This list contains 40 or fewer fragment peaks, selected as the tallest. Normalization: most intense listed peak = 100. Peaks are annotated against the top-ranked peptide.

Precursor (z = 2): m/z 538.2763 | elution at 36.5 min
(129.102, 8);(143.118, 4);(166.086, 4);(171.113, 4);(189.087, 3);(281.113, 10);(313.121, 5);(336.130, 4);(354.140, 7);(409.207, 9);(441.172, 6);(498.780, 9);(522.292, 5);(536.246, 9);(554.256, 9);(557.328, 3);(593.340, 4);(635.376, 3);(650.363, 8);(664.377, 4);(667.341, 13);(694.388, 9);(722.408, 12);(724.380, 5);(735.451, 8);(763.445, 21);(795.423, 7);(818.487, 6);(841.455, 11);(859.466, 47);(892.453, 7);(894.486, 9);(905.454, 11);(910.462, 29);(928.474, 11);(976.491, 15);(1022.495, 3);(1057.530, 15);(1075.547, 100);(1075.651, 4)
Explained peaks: 166.09 y1, 189.09 a2, 281.11 y2, 336.13 b3-H2O, 354.14 b3, 409.21 y3, 441.17 b4, 522.29 y4, 536.25 b5-H2O, 554.26 b5, 635.38 y5, 667.34 b6, 722.41 y6, 841.46 y7-H2O, 859.47 y7, 892.45 b8-H2O, 910.46 b8, 1075.55 precursor
Best candidate: SEHSIIKDF, very high, 99%
Chemical formula: C48H74N12O16
Calculated monoisotopic mass: 1074.5346 Da
Bonds covered: 7 of 8
From protein: DNA replication licensing factor MCM5 (MCM5, P33992)
Residues: 690-698
Organism: Homo sapiens
Order not fixed by the main ion series: S1-E2

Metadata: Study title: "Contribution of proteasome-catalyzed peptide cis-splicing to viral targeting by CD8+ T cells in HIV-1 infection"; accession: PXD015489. The sample is from Homo sapiens. Keep in mind that nobody digested this sample with a protease before measuring it. The experiment used Orbitrap Fusion Lumos as its mass spectrometer.